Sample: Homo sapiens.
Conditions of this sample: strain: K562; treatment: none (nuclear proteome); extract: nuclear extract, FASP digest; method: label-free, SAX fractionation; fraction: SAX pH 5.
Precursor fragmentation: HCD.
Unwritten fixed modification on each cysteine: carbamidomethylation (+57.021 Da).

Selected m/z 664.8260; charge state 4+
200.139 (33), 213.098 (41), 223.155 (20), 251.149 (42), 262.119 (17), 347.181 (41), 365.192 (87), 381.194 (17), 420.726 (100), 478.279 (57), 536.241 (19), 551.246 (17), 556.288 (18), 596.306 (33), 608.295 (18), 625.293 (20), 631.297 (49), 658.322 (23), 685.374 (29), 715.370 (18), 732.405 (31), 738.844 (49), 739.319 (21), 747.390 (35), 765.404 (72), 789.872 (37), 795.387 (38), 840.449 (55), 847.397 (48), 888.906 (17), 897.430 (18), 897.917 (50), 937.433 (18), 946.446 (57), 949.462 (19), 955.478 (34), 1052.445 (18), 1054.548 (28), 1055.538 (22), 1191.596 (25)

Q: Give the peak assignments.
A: 200.139 = a2, 213.098 = y2, 223.155 = internal IH-CO, 251.149 = internal IH, 347.181 = b3-H2O, 365.192 = b3, 420.726 = y7++, 478.279 = b4, 556.288 = y5, 596.306 = y10++, 631.297 = y17+++, 747.390 = b6-H2O, 765.404 = b6, 789.872 = y14++, 840.449 = y7, 847.397 = y15++, 888.906 = y16-H2O++, 897.917 = y16++, 937.433 = y17-H2O++, 946.446 = y17++, 955.478 = y8, 1054.548 = y9, 1191.596 = y10

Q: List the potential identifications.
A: NIHLWTPTDGGSWHVDQRPFVGH, probability 99%

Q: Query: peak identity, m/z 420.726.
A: What appears at m/z 420.726 is y7++, namely the last 7 residues (QRPFVGH), charge 2+.

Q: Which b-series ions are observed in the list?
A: b3, b4 and b6.

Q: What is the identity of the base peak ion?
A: At m/z 420.726 the ion is y7++, which denotes the last 7 residues (QRPFVGH), charge 2+.